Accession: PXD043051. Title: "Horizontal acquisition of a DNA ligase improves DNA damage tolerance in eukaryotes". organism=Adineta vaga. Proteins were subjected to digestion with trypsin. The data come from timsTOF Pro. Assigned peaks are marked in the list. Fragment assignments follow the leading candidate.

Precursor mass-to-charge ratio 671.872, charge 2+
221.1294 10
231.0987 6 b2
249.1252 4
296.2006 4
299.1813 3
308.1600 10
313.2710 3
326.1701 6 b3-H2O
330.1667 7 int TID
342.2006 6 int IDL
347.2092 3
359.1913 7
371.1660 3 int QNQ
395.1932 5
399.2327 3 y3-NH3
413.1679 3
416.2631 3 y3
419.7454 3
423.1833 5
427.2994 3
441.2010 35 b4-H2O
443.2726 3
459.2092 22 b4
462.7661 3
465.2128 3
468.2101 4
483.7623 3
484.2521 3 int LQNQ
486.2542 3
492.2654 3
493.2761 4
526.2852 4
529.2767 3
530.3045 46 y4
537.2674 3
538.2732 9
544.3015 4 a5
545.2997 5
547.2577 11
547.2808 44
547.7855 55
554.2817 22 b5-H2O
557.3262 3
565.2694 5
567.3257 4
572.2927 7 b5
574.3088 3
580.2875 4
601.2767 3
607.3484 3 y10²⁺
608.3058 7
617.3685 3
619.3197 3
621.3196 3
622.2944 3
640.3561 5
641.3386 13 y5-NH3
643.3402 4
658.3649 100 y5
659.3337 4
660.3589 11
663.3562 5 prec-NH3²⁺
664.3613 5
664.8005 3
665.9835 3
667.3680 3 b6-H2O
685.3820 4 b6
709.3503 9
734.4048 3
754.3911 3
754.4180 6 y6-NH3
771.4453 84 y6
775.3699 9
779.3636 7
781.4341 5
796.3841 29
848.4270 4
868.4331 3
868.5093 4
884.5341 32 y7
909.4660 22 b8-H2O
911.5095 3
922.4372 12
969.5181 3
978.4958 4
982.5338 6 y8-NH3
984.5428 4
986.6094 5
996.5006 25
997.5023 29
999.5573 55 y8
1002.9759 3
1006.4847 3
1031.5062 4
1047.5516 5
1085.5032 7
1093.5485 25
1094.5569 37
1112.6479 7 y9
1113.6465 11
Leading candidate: ETIDLLQNQIR (confidence 0.99)
Modified residues: none
Calculated mass: 1341.7252 Da
Matched intensity: 48%
Backbone bonds with an ion: 8 of 10
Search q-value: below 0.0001
Neutral mass: 1341.729 Da
Order taken from the database: Q9-R11